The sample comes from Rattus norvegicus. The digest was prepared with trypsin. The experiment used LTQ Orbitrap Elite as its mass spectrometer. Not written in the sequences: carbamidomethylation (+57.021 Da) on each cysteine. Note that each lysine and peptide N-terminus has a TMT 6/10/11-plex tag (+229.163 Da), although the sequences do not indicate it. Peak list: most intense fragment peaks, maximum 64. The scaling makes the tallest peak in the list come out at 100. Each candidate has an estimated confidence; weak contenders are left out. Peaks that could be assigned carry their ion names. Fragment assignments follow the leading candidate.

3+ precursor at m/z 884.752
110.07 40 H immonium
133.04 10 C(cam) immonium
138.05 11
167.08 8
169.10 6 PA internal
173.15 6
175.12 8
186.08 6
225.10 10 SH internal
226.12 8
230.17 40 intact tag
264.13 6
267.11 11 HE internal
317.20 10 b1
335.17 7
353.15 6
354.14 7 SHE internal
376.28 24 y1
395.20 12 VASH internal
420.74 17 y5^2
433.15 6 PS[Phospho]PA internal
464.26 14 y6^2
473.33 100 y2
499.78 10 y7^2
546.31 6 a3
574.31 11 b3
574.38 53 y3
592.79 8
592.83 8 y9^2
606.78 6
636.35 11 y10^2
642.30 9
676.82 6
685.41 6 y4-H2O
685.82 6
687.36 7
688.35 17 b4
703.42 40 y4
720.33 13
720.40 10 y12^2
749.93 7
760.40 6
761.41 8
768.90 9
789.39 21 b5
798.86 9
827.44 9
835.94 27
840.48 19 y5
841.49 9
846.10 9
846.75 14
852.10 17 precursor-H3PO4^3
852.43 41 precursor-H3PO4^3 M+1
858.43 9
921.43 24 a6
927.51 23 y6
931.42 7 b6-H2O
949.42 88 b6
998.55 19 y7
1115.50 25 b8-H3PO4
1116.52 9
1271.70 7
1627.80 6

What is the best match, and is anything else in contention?
SQENTCPS[Phospho]PASSVASHETPK, probability 99%

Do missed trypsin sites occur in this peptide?
Zero missed sites.

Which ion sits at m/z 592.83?
The annotation at m/z 592.83 is y9^2, which stands for the last 9 residues (SVASHETPK), charge 2+.

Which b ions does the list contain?
b1, b3, b4, b5 and b6.